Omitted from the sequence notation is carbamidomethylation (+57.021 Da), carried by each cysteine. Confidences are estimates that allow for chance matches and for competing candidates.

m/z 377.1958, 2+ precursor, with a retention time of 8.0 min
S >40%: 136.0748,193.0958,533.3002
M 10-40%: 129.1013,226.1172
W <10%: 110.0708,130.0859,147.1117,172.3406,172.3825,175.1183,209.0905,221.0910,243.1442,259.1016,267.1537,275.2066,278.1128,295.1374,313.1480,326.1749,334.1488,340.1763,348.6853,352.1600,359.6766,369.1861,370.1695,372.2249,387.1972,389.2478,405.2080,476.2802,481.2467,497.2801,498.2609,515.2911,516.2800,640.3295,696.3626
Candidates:
- GYGSNKK: 99%
Mods: none | Chemical formula: C32H52N10O11 | Intensity explained: 85% | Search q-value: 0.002 | Species: Homo sapiens | Order not shown by the fragments: none
Ions assigned:
147.11: y1
275.21: y2
389.25: y3
476.28: y4
533.30: y5
267.15: y5^2
696.36: y6
348.69: y6^2
221.09: b2
278.11: b3
129.10: y1-18
130.09: y1-17
372.22: y3-17
515.29: y5-18
295.14: b6-18^2
193.10: a2
243.14: NK internal
259.10: GSN internal
387.20: GSNK internal
136.07: immonium Y

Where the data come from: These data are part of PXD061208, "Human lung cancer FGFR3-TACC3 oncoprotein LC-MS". Species: Homo sapiens. The sample: strain: A549; material: cell lysate immunoprecipitate; extract: anti-FLAG immunoprecipitation. The protease here was trypsin. Spectra were recorded on Orbitrap Exploris 480 using HCD fragmentation.